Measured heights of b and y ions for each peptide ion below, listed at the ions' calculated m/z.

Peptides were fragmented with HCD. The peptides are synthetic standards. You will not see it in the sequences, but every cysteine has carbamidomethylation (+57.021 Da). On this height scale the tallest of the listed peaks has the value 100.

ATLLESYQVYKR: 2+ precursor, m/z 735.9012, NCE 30
173.092 13 b2
175.119 15 y1
286.176 22 b3
303.214 8 y2
399.260 12 b4
466.277 14 y3
472.253 6 y7++
528.303 4 b5
536.775 12 y8++
565.346 12 y4
593.317 36 y9++
615.335 2 b6
649.859 38 y10++
693.404 19 y5
700.383 11 y11++
778.398 2 b7
856.468 25 y6
906.457 1 b8
943.500 77 y7
1072.542 100 y8
1168.589 3 b10
1185.626 46 y9
1298.710 10 y10

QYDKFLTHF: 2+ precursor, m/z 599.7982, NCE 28
166.086 71 y1
292.129 16 b2
303.145 77 y2
396.724 11 y6++
404.193 39 y3
517.259 100 b8++
535.769 16 y8++
664.345 44 y5
792.440 26 y6
795.404 10 b6
896.451 19 b7
907.467 55 y7
1070.531 13 y8

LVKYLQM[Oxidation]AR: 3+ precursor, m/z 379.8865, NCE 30
175.119 21 y1
213.160 15 b2
246.156 30 y2
261.129 1 y4++
341.255 3 b3
393.191 41 y3
399.202 2 y6++
463.250 93 y7++
504.318 13 b4
512.784 23 y8++
521.250 43 y4
617.402 2 b5
634.334 63 y5
797.397 100 y6
925.492 5 y7

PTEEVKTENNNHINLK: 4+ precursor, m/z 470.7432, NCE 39
147.113 100 y1
199.108 61 b2
244.166 10 y4++
260.197 36 y2
312.695 7 y5++
328.150 22 b3
374.240 49 y3
457.193 47 b4
465.216 5 b12+++
483.759 6 y8++
487.324 39 y4
548.281 9 y9++
556.261 8 b5
598.805 15 y10++
624.383 25 y5
662.852 16 y11++
738.426 6 y6
852.469 7 y7
966.512 12 y8
1095.554 6 y9
1196.602 10 y10

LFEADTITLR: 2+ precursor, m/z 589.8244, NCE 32
175.119 21 y1
261.160 31 b2
288.203 7 y2
389.251 14 y3
390.202 8 b3
502.335 10 y4
603.382 33 y5
677.314 3 b6
718.409 30 y6
789.446 62 y7
918.489 100 y8
1065.557 24 y9

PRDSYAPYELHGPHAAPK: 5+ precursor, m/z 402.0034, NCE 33
147.113 28 y1
185.098 13 b3++
228.614 13 b4++
244.166 100 y2
254.161 18 b2
262.153 5 y5++
272.149 3 y8+++
310.145 6 b5++
310.679 4 y6++
315.203 16 y3
339.190 12 y7++
345.664 7 b6++
369.188 19 b3
386.240 15 y4
394.190 9 b7++
407.212 4 y11+++
407.720 43 y8++
439.563 33 y12+++
456.220 94 b4
464.262 17 y9++
528.783 15 y10++
610.315 30 y11++
619.283 95 b5
677.373 35 y7
690.321 38 b6
742.352 6 b13++
814.432 16 y8
927.516 3 y9
950.437 4 b8
1079.479 2 b9

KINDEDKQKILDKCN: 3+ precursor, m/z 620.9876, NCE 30
133.061 15 y1
242.186 8 b2
293.091 38 y2
421.186 23 y3
445.742 15 y7++
471.256 15 b4
486.243 15 b8++
509.771 8 y8++
536.213 31 y4
550.291 62 b9++
573.819 38 y9++
600.299 8 b5
606.833 46 b10++
631.332 8 y10++
649.297 54 y5
663.375 23 b11++
695.853 23 y11++
715.326 38 b6
720.888 31 b12++
753.367 15 y12++
762.381 46 y6
784.936 31 b13++
810.388 100 y13++
843.421 31 b7
866.930 62 y14++
890.476 23 y7
971.479 15 b8

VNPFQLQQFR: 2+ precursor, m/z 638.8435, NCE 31
175.119 7 y1
214.119 27 b2
311.171 2 b3
322.187 8 y2
450.246 13 y3
483.761 4 y7++
532.288 100 y8++
578.305 31 y4
586.298 1 b5
589.309 5 y9++
691.389 50 y5
819.447 70 y6
966.516 38 y7
1063.568 86 y8

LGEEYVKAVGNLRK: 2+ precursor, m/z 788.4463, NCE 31
147.113 6 y1
171.113 9 b2
300.155 20 b3
303.214 4 y2
416.298 3 y3
429.198 25 b4
443.285 6 y8++
492.819 8 y9++
530.341 5 y4
574.351 12 y10++
587.362 46 y5
592.261 22 b5
638.872 24 y11++
686.431 36 y6
691.330 17 b6
703.394 11 y12++
715.394 16 b13++
731.904 24 y13++
757.468 100 y7
819.425 7 b7
885.563 96 y8
890.462 20 b8
984.631 47 y9
989.530 13 b9
1046.552 3 b10
1147.695 21 y10
1273.679 2 b12
1276.737 5 y11

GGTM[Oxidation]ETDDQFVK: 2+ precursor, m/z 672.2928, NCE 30
147.113 55 y1
216.098 23 b3
246.181 25 y2
363.133 13 b4
393.250 20 y3
492.176 3 b5
521.308 20 y4
564.747 22 y9++
615.271 17 y10++
636.335 22 y5
751.362 43 y6
852.410 100 y7
981.452 97 y8
1128.488 24 y9

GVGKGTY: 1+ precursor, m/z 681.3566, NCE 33
157.097 17 b2
182.081 13 y1
214.119 9 b3
283.129 6 y2
340.150 8 y3
342.214 27 b4
399.235 69 b5
468.245 60 y4
500.283 61 b6
525.267 100 y5
624.335 8 y6

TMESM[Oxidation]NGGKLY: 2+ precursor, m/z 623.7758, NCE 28
182.081 38 y1
233.095 64 b2
295.165 24 y2
362.138 20 b3
399.694 3 y7++
423.260 6 y3
443.210 3 y8++
449.170 6 b4
476.697 7 b9++
480.282 7 y4
507.732 7 y9++
533.239 9 b10++
537.303 14 y5
573.252 10 y10++
651.346 18 y6
710.248 6 b6
798.381 18 y7
824.291 6 b8
885.413 56 y8
952.386 20 b9
1014.456 100 y9
1065.470 12 b10
1145.497 6 y10